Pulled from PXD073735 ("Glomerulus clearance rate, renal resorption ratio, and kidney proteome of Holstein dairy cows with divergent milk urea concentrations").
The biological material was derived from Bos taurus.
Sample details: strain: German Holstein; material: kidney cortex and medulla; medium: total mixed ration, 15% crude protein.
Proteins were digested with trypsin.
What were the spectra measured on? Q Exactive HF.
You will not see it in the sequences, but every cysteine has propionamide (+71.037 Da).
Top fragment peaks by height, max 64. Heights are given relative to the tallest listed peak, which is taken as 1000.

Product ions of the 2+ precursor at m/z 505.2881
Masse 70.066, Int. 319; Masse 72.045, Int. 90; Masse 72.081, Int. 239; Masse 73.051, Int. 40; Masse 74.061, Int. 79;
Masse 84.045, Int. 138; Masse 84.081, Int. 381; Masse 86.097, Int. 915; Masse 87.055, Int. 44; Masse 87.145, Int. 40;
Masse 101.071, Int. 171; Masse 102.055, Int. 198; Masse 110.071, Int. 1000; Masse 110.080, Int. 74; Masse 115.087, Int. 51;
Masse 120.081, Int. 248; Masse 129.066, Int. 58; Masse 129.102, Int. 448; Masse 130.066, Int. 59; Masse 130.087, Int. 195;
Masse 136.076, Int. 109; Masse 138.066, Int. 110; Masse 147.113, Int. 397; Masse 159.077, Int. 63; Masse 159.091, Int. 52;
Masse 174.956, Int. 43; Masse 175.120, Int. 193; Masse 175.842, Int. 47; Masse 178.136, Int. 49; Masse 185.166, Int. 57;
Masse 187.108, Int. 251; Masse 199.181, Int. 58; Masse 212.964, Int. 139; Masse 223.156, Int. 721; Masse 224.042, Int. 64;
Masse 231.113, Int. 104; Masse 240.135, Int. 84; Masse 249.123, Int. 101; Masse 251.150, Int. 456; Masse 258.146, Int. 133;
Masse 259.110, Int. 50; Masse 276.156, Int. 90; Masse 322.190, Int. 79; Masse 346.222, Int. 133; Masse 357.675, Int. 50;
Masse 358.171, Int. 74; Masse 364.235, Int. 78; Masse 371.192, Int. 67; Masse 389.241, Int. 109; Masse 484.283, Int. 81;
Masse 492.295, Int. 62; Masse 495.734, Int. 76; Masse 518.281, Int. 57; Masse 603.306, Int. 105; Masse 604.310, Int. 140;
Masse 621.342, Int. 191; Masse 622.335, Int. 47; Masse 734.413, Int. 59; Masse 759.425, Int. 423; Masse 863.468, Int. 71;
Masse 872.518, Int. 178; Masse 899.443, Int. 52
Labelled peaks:
147.113 → y1 +K
276.156 → y2 +E
389.241 → y3 +L
518.281 → y4 +E
759.425 → y6 +IQ
872.518 → y7 +I
251.150 → b2 +HI
364.235 → b3 +I
492.295 → b4 +Q
621.342 → b5 +E
734.413 → b6 +L
863.468 → b7 +E
129.102 → y1-H2O
130.087 → y1-NH3
258.146 → y2-H2O
346.222 → b3-H2O
604.310 → b5-NH3
223.156 → a2
371.192 → IQE internal
84.045 → imm(E-H2O)
84.081 → imm(K-NH3)
86.097 → imm(L/I)
101.071 → imm(Q)
102.055 → imm(E)
110.071 → imm(H)
What it could be:
1. HIIQELEK [confident]
Modifications: none; Chemical formula: C45H76N12O14; Matched intensity: 66%; Cleavages seen: 7 of 7; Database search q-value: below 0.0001; Protein: Kynureninase (KYNU, A0A3Q1MGN6); Species: Bos taurus; Measured neutral mass: 1008.562 Da; Residues whose order the peaks leave open: none